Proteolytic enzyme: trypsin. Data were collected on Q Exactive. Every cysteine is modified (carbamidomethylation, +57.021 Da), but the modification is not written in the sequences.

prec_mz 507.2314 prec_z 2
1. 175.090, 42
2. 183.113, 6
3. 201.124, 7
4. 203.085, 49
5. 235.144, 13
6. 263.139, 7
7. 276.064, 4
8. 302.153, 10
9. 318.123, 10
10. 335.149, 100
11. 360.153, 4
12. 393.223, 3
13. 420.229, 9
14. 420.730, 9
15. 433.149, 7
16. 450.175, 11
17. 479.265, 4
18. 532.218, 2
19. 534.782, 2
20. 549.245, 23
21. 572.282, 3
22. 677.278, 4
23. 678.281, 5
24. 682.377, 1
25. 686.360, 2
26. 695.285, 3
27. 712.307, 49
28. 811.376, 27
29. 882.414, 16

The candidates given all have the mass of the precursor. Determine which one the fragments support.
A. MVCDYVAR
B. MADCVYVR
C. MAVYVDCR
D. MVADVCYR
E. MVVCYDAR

Answer: C
Count the b and y ions that match: 1 for A, 3 for B, 8 for C, 3 for D and 1 for E.

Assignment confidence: very high, 99%
Matched peaks: 175.090 is a2; 203.085 is b2; 235.144 is int. VY-CO; 263.139 is int. VY; 276.064 is int. DC; 302.153 is b3; 318.123 is y2-NH3; 335.149 is y2; 433.149 is y3-NH3; 450.175 is y3; 532.218 is y4-NH3; 549.245 is y4; 695.285 is y5-NH3; 712.307 is y5; 811.376 is y6; 882.414 is y7